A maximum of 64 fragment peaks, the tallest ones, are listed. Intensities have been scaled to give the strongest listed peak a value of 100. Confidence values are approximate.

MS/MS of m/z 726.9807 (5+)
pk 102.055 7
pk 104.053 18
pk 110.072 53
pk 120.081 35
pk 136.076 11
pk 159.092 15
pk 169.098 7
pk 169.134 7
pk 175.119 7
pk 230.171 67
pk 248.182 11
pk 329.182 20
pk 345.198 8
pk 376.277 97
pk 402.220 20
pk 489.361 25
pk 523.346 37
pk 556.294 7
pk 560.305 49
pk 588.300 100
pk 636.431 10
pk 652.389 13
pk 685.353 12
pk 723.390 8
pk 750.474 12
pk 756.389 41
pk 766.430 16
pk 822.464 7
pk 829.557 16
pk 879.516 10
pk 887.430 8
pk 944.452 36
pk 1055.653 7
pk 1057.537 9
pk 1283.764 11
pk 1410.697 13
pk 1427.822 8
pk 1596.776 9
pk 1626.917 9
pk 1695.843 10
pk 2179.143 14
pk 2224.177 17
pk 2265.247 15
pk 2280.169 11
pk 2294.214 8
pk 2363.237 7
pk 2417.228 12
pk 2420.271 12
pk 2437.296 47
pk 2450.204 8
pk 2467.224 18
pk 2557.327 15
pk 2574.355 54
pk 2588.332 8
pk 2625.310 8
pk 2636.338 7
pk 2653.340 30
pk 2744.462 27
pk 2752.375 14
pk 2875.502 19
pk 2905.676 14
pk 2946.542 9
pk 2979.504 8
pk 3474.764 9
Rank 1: (tmt)-DGWPAMGIHGDK(tmt)SQQERDWVLNEFK(tmt)
Assignment confidence: 99%
Modifications: a TMT 6/10/11-plex tag on the N-terminus, a TMT 6/10/11-plex tag on K12 and a TMT 6/10/11-plex tag on K25
Error: +0.4 ppm
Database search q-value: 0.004
Source protein: Probable ATP-dependent RNA helicase DDX5 (DDX5, P17844)
Residues: 364-388
Organism: Homo sapiens
Order not shown by the fragments: G10-D11, K12-D18, W19-V20
Fragment annotation:
102.06  imm. E
104.05  imm. M
110.07  imm. H
120.08  imm. F
159.09  imm. W
169.10  internal PA
230.17  intact tag
345.20  b1+
376.28  y1+
402.22  b2+
523.35  y2+
560.31  a3+
588.30  b3+
652.39  y3+
685.35  b4+
756.39  b5+
766.43  y4+
879.52  y5+
887.43  b6+
944.45  b7+
1057.54  b8+
2265.25  y14+
2363.24  y15-NH3+
2420.27  y16-NH3+
2437.30  y16+
2450.20  b18-NH3+
2467.22  b18+
2557.33  y17-NH3+
2574.36  y17+
2744.46  y19+
2752.38  b20+
2875.50  y20+
2946.54  y21+
2979.50  b22+

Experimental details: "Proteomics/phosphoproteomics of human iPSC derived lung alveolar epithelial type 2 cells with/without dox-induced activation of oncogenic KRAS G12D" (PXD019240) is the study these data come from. Sampled organism(s): Homo sapiens. Conditions of this sample: strain: iPSC line with NKX2-1 GFP and SFTPC tdTomato reporters; material: iPSC-derived alveolar epithelial type 2 cells; genotype: doxycycline-inducible KRAS G12D in AAVS1; extract: whole proteome; tmt mix: doxycycline vs vehicle. Cleaved with trypsin. The instrument was Q Exactive HF-X. Fragment peaks have been charge-reduced to 1+ wherever their charge could be determined.